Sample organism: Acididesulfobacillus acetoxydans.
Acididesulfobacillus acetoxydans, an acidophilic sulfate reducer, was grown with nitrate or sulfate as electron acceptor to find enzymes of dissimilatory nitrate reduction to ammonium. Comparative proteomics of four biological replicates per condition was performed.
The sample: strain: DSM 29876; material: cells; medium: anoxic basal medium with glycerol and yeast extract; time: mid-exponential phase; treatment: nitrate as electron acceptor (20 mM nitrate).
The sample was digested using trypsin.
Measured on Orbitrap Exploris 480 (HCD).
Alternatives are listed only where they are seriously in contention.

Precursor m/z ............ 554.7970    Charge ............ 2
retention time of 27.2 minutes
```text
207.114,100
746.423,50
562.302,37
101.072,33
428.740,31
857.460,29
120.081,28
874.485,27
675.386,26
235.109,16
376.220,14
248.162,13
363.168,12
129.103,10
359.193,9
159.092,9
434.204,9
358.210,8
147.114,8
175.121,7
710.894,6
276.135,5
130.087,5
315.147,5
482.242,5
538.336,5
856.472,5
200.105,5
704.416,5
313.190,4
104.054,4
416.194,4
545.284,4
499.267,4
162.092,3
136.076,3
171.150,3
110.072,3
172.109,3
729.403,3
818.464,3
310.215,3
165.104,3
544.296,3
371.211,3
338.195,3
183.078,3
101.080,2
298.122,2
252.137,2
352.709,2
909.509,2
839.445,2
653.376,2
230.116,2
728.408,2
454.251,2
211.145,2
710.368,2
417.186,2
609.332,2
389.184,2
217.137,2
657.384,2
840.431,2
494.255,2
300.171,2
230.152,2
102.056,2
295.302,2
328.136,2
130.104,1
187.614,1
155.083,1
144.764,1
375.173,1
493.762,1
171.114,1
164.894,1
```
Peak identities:
147.114,y1
248.162,y2
376.220,y3
562.302,y4
675.386,y5
338.195,y5++
746.423,y6
874.485,y7
235.109,b2
363.168,b3
434.204,b4
129.103,y1-H2O
130.087,y1-NH3
230.152,y2-H2O
358.210,y3-H2O
359.193,y3-NH3
544.296,y4-H2O
728.408,y6-H2O
729.403,y6-NH3
856.472,y7-H2O
857.460,y7-NH3
428.740,y7-H2O++
416.194,b4-H2O
207.114,a2
172.109,int QA-CO
200.105,int QA
230.116,int QT
276.135,int FQ
300.171,int LW
313.190,int QAL
315.147,int WQ
371.211,int ALW
499.267,int QALW
101.072,imm Q
120.081,imm F
159.092,imm W
130.104,y1-H2O M+1
Proposed peptide: SFQALWQTK - near certain
PTMs: none
Formula: C52H77N13O14
Theoretical neutral mass: 1107.5713 Da
Mass error: +7.3 ppm
From protein: UDP-N-acetylglucosamine--N-acetylmuramyl-(pentapeptide) pyrophosphoryl-undecaprenol N-acetylglucosamine transferase (murG, A0A8S0W573)
Position in protein: 77-85
Protein's organism: Acididesulfobacillus acetoxydans
Stretches of unproven order: S1-F2